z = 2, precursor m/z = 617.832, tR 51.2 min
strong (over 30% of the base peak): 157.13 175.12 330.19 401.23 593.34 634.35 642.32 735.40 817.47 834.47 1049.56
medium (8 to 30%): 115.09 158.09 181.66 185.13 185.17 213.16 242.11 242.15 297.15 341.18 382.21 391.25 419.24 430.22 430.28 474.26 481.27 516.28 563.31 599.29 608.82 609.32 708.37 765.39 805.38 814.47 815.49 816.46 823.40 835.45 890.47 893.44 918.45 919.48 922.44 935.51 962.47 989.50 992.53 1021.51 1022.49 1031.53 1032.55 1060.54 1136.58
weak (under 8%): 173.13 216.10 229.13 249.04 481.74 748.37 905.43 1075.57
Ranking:
1. AAIRDDYLAAR (prob. 99%)
Chemical formula: C53H87N17O17
Share of listed intensity explained: 25%
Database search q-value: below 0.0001
Source protein: Replicative DNA helicase DnaB (dnaB, P9WMR3)
Protein's organism: Mycobacterium tuberculosis
Neutral mass: 1233.649 Da
Peak assignments:
ion	m/z
a2	115.09
y1-NH3	158.09
y1	175.12
y2-NH3	229.13
y4	430.28
y8-NH3++	481.74
y5	593.34
precursor-NH3++	609.32
b6	642.32
y6	708.37
b7	805.38
y7	823.40
a8	890.47
b8	918.45
y8-NH3	962.47
b9	989.50
a10	1032.55
b10	1060.54
Another precursor seems to contribute: ALGGTVTATTSVR, 2+, precursor 617.34. Ions: b2 185.13, b3 242.15, y5 563.31, y6 634.35, y7 735.40, y8 834.47, y9 935.51, y10 992.53, y11 1049.56

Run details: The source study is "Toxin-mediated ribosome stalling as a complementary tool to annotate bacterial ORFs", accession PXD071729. The biological material was derived from Mycobacterium tuberculosis H37Rv. Proteins were proteolysed with trypsin. The measurements were made on Orbitrap Eclipse.